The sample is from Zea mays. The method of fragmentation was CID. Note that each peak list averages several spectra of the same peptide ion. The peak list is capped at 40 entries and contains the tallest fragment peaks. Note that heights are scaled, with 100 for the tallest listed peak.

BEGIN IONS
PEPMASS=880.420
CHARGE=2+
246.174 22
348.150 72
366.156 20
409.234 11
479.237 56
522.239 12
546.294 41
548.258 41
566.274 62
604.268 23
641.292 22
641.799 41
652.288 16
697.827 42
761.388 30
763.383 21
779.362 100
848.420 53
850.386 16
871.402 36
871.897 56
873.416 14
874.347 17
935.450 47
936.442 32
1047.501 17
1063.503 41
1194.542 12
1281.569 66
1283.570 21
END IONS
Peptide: TTYISMQSSSQHYVK - 99%
PTMs: none
Calculated mass: 1758.8247 Da
Explained intensity: 81%
Peak assignments: 246.174 is y(2), 409.234 is y(3), 546.294 is y(4), 761.388 is y(6), 848.420 is y(7), 935.450 is y(8), 1063.503 is y(9), 1194.542 is y(10), 1281.569 is y(11), 641.292 is y(11)^2, 697.827 is y(12)^2, 779.362 is y(13)^2, 366.156 is b(3), 479.237 is b(4), 566.274 is b(5), 348.150 is b(3)-H2O, 548.258 is b(5)-H2O, 871.402 is prec-H2O^2, 871.897 is prec-NH3^2, 936.442 is y(8) iso1